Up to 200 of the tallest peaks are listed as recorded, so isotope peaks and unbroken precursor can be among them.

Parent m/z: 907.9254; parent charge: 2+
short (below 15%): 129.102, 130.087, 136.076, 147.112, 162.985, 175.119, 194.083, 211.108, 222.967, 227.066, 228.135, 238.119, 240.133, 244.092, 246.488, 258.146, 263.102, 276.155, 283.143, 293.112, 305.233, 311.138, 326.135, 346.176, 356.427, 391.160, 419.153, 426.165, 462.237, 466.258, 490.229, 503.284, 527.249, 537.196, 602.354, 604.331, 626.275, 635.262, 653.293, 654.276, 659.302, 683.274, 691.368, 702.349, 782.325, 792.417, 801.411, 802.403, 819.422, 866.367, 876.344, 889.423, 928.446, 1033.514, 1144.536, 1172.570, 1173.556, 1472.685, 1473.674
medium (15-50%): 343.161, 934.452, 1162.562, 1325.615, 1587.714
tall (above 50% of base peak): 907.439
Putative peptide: VQDFYEVDQSTNIEK - 99%
Molecular formula: C79H119N19O30
Precursor error: -0.4 ppm
Cleavages seen: 12 of 14
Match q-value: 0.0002
Peak identities:
129.102	y1-H2O
130.087	y1-NH3
136.076	immonium Y
147.112	y1
211.108	b2-NH3
228.135	b2
244.092	internal QD
258.146	y2-H2O
263.102	internal DF
276.155	y2
283.143	internal FY-CO
293.112	internal YE
311.138	internal FY
326.135	b3-NH3
343.161	b3
391.160	internal QDF
426.165	internal DFY
462.237	a4
490.229	b4
503.284	y4
604.331	y5
653.293	b5
691.368	y6
782.325	b6
801.411	y7-H2O
802.403	y7-NH3
819.422	y7
934.452	y8
1033.514	y9
1144.536	y10-H2O
1162.562	y10
1325.615	y11
1472.685	y12
1587.714	y13

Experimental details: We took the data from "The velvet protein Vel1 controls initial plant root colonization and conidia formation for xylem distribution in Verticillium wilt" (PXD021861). The sample under study is from Verticillium dahliae JR2. Sample conditions: strain: JR2; material: mycelium; medium: potato dextrose medium; time: 72 h growth; extract: GFP-Trap affinity pull-down. For digestion, trypsin was used. The instrument used was Q Exactive HF. Note that fragments of known charge are reported as if singly charged.